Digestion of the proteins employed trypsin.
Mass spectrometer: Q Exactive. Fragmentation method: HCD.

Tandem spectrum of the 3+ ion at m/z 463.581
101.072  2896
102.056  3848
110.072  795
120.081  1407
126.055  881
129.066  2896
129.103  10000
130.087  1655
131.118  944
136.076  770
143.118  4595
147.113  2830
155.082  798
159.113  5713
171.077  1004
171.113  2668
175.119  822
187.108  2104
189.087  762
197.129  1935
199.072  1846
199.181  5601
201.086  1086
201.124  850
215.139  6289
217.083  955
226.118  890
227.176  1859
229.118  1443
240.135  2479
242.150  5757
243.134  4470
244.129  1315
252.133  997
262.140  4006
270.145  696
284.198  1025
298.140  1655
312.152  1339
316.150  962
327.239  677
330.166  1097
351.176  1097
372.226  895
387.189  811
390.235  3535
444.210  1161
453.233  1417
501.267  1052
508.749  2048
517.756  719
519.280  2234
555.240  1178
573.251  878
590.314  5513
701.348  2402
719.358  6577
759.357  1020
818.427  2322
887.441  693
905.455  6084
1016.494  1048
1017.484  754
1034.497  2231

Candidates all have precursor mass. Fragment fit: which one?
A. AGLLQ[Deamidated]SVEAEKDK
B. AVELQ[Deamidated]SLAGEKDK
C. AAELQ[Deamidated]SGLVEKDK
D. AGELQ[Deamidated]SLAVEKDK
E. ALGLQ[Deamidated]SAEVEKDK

Candidate A: AGLLQ[Deamidated]SVEAEKDK.

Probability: 0.99
Fragment ions:
y1 147.113
y2 262.140
y3 390.235
y4 519.280
y5 590.314
y6 719.358
y7 818.427
y8 905.455
y8²⁺ 453.233
y9 1034.497
y9²⁺ 517.756
b2 129.066
b3 242.150
y1-H2O 129.103
y1-NH3 130.087
y2-H2O 244.129
y3-H2O 372.226
y3-NH3²⁺ 187.108
y4-H2O 501.267
y6-H2O 701.348
y6-H2O²⁺ 351.176
y8-H2O 887.441
y9-H2O 1016.494
y9-NH3 1017.484
y9-H2O²⁺ 508.749
a2 101.072
int. GL-CO 143.118
int. GL 171.113
int. Q[Deamidated]S-CO 189.087
int. Q[Deamidated]S-H2O 199.072
int. LL-CO 199.181
int. EA 201.086
int. VE-CO 201.124
int. LQ[Deamidated]-CO 215.139
int. Q[Deamidated]S 217.083
int. LL 227.176
int. VE 229.118
int. LQ[Deamidated] 243.134
int. GLL 284.198
int. Q[Deamidated]SV-H2O 298.140
int. Q[Deamidated]SV 316.150
int. LQ[Deamidated]S 330.166
int. SVEA 387.189
int. AEKD 444.210
imm. E 102.056